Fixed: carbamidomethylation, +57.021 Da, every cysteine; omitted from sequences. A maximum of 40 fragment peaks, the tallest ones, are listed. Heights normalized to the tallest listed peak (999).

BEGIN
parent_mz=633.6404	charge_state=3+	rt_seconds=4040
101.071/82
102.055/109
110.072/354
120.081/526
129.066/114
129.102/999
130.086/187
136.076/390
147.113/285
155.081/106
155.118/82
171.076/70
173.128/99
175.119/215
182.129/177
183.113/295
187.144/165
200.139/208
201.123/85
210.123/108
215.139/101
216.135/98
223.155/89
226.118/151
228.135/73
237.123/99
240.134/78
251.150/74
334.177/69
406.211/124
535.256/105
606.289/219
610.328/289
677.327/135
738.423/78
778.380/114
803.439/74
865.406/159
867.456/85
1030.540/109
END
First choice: QVFDSKESLSTAAECVK
Probability correct: 90%
Other contenders: none close
Modified residues: only the fixed ones
Elemental formula: C80H131N21O30S
Precursor mass error: -5.1 ppm
Source protein: Exocyst complex component 8 (EXOC8, Q8IYI6)
Location: 507-523
Precursor neutral mass: 1897.899 Da
Residues the ladder does not order: Q1-V2, F3-L9, C15-V16
Ion assignments: a1 = 101.071, imm(E) = 102.055, imm(F) = 120.081, y1-H2O = 129.102, y1-NH3 = 130.086, y1 = 147.113, a2 = 200.139, b2-H2O = 210.123, b2 = 228.135, y3 = 406.211, y4 = 535.256, y5 = 606.289, y6 = 677.327, y7 = 778.380, y8 = 865.406

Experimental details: The sample derives from Homo sapiens. Recorded for this sample: material: primary fibroblasts; treatment: untreated control; extract: nuclear protein fraction; method: LC-MS/MS Q Exactive, data-dependent, label-free. Protease for the digest: trypsin. The spectra were recorded with HCD fragmentation.